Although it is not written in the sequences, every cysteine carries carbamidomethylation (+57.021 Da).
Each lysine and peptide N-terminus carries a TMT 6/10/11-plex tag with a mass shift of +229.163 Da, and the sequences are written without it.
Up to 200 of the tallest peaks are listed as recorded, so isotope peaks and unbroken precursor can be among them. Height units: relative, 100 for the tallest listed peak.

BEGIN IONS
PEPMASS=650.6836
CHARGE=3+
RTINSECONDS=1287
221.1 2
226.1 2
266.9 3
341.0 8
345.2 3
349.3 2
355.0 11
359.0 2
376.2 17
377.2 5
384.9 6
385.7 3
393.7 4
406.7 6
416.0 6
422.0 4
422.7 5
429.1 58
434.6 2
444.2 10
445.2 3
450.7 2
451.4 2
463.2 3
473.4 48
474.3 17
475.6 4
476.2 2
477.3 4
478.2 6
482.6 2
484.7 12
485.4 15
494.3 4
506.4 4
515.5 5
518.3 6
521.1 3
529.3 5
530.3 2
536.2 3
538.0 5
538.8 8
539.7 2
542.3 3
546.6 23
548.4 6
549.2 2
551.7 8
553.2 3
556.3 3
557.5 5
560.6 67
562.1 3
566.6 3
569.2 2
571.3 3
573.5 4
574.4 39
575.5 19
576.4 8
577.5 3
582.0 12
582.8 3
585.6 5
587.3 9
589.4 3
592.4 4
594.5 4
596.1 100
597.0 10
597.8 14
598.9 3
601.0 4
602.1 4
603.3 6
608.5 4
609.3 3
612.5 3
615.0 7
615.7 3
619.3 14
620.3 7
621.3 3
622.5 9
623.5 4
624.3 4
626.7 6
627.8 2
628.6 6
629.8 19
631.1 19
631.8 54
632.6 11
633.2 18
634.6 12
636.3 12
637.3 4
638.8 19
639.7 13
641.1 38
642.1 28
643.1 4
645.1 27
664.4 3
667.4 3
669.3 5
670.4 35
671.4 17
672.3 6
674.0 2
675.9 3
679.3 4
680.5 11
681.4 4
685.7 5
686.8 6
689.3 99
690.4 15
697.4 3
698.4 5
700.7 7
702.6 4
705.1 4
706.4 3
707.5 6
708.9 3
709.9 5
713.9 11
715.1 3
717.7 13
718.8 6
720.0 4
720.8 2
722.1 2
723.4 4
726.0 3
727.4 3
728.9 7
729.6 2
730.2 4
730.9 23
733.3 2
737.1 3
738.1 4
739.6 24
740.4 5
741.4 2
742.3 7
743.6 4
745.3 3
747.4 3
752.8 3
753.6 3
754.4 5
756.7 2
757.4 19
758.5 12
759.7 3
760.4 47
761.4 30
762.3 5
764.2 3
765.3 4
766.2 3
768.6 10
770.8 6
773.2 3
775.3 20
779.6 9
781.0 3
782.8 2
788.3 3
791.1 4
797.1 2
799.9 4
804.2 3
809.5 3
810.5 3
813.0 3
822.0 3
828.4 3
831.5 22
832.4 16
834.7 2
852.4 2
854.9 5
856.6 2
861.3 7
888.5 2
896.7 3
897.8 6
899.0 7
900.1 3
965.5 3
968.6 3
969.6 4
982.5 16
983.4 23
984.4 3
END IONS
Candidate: DVPESPQHAADTPK
Conf.: secure
Precursor mass error: +1.5 ppm
Bonds covered: 10 of 13
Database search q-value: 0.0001
Protein match: Probable splicing factor YJU2B (YJU2B, P13994)
Location: 302-315
Species: Homo sapiens
Measured neutral mass: 1949.029 Da
Stretches of unproven order: D1-V2, P3-E4, P6-Q7
Fragment ions:
376.2  y1
473.4  y2
574.4  y3
760.4  y5
831.5  y6
968.6  y7
484.7  y7++
597.8  y9++
641.1  y10++
444.2  b2
670.4  b4
757.4  b5
982.5  b7
560.6  b8++
596.1  b9++
631.8  b10++
739.6  b12++
622.5  b10-H2O++
689.3  b11++ or y4
377.2  y1 13C
445.2  b2 13C
474.3  y2 13C
575.5  y3 13C
761.4  y5 13C

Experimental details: The sample analysed here came from Homo sapiens. Experimental condition: run type: fraction series; strain: Jurkat; material: cells; health: T-cell acute lymphoblastic leukemia cell line; time: 4 hours; tmt channels: vehicle (DMSO) x3, ALV1 1 µM, ALV2 1 µM; fraction: 6. Peptides were generated by digestion with trypsin. Instrument: Orbitrap Fusion Lumos (fragmentation by CID). Expect fragment mass errors of up to 0.5 m/z.